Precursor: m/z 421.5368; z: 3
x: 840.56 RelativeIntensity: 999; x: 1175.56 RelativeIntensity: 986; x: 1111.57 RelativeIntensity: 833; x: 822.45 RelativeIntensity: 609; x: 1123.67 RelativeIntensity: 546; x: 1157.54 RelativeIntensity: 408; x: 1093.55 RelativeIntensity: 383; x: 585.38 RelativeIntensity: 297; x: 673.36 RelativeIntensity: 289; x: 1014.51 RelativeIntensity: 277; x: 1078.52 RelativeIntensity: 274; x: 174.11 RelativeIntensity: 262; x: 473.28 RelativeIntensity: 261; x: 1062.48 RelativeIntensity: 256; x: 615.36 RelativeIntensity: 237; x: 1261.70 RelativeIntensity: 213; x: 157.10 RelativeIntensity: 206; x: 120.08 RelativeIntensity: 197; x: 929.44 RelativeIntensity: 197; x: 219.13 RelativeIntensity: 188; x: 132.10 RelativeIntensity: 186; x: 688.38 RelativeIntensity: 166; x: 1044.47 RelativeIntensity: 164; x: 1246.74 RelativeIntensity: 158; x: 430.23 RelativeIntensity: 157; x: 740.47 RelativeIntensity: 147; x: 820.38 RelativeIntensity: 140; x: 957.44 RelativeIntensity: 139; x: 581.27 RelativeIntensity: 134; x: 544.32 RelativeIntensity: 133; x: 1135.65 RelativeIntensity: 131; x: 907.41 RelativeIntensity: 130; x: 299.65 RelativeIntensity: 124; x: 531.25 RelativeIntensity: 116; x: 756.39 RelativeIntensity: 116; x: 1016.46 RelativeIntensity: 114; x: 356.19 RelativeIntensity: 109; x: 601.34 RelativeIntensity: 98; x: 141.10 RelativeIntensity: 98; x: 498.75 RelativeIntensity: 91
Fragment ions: 120.08: imm F | 132.10: y1 | 157.10: a2 | 219.13: y2 | 356.19: y3 | 907.41: b8 | 1014.51: y9-CH4SO | 1044.47: b9 | 1078.52: y9 | 1111.57: y10-CH4SO | 1157.54: y10-H2O | 1175.56: y10
Proposed sequence: SPM[+15.9949]RNSFAHSL
Assignment confidence: 0.99
Mods: oxidation on M3
Calculated mass: 1261.5874 Da
Explained intensity: 37%
Cleavages seen: 5 of 10
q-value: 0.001
Organism: Homo sapiens
Neutral mass: 1261.589 Da

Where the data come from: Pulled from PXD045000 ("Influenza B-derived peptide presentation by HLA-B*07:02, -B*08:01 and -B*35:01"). The sample was prepared from Homo sapiens. Recorded for this sample: strain: C1R.B*07:02; material: B-lymphoblastoid cells; genotype: transfected with HLA-B*07:02; treatment: uninfected; extract: HLA class I peptides immunopurified with W6/32 antibody; fraction: pool 6. A protease was not used on the sample before the peptides were measured. Mass spectrometer used: Q Exactive.